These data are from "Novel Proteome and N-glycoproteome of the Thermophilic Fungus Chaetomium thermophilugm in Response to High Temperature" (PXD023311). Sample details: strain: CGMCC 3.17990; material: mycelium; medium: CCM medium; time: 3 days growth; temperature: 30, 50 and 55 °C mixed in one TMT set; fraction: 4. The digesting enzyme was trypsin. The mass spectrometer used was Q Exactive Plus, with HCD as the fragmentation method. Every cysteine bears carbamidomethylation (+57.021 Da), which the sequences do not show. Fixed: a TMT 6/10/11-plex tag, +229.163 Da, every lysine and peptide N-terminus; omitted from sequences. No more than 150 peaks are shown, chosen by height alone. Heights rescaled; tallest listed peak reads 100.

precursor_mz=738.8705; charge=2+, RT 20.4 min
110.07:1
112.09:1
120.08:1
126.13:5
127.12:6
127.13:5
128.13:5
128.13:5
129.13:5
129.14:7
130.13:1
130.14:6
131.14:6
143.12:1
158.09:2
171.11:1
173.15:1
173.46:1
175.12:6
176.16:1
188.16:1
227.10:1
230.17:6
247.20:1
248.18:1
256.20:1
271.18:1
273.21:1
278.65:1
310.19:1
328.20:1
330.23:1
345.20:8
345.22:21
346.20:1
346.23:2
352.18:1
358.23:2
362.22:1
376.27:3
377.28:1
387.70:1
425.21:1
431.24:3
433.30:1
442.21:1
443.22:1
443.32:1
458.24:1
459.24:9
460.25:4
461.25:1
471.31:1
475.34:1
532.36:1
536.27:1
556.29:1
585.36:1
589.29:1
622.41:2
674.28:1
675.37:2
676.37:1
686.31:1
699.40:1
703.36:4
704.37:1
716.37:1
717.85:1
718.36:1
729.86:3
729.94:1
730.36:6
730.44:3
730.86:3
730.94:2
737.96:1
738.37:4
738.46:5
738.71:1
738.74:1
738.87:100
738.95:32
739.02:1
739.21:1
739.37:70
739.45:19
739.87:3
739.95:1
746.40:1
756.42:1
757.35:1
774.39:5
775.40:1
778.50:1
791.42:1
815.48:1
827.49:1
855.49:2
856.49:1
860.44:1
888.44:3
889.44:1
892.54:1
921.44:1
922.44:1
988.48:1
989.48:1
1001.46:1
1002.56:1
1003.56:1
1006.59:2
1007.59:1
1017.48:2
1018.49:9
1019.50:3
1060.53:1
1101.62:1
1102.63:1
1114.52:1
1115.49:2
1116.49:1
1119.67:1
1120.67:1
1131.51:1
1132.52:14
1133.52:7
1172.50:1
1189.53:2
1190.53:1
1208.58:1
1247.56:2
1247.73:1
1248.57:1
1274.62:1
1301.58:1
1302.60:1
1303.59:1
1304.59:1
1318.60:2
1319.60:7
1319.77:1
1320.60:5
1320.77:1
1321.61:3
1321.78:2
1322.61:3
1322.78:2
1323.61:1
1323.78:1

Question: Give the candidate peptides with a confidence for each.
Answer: DNPFANEDGLR
Confidence: 0.90

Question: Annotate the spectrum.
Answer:
  738.87 prec^2
  345.22 y3
  1132.52 b8
  1018.49 y9
  459.24 b2
  345.20 b1
  129.14 reporter ion
  1133.52 b8+i
  230.17 cleaved tag
  730.36 prec-NH3^2
  130.14 reporter ion
  131.14 reporter ion
  175.12 y1
  127.12 reporter ion
  127.13 reporter ion
  774.39 b5
  126.13 reporter ion
  128.13 reporter ion
  129.13 reporter ion
  128.13 reporter ion
  703.36 b4
  460.25 y4
  1019.50 y9+i
  730.86 prec-NH3^2+i
  431.24 a2
  729.86 prec-H2O^2
  888.44 b6
  1189.53 b9
  1017.48 b7
  346.23 y3+i
  675.37 a4
  158.09 y1-NH3
  556.29 b3
  921.44 y8
  775.40 b5+i
  1190.53 b9+i
  704.37 b4+i
  889.44 b6+i
  328.20 y3-NH3
  746.40 a5
  143.12 internal-GL-CO
  686.31 y6-NH3
  443.22 y4-NH3
  442.21 b2-NH3
  1001.46 y9-NH3
  271.18 y2-NH3
  589.29 y5
  1172.50 b9-NH3
  674.28 internal-PFANED
  346.20 b1+i
  922.44 y8+i
  171.11 internal-GL
  130.13 reporter ion
  860.44 a6
  461.25 y4+i
  112.09 immonium R-NH3
  757.35 y7-NH3
  120.08 immonium F
  676.37 a4+i
Probable second peptide in the scan: QINNGVFVK, 2+, precursor 738.95. Ions: y1 376.27, b2 471.31, y2 475.34, b3 585.36, y3 622.41, b4 699.40, b5 756.42, y5 778.50, b6 855.49, y6 892.54, b7 1002.56, y7 1006.59, b8 1101.62, y8 1119.67